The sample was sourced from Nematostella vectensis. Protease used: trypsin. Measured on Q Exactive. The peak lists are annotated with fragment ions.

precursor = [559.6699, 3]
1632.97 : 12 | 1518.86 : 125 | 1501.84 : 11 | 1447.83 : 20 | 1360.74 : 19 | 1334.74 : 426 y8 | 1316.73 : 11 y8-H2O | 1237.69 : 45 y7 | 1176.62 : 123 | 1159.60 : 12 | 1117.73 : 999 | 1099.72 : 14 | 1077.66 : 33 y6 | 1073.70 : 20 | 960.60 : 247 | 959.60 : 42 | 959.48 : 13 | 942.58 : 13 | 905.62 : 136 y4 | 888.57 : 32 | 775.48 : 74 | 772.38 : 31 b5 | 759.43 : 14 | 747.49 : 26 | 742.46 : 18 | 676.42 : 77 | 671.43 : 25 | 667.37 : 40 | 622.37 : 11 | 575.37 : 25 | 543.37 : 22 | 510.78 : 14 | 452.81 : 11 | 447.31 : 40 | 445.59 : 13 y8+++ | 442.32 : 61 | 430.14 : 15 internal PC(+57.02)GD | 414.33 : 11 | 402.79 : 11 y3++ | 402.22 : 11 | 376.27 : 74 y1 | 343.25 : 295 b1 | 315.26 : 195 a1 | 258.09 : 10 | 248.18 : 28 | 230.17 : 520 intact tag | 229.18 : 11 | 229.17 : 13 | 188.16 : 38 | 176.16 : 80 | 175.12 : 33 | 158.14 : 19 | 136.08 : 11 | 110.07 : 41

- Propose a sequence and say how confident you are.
  #1 (+229.16)-IPC(+57.02)GDTAK(+229.16)K(+229.16) [98%]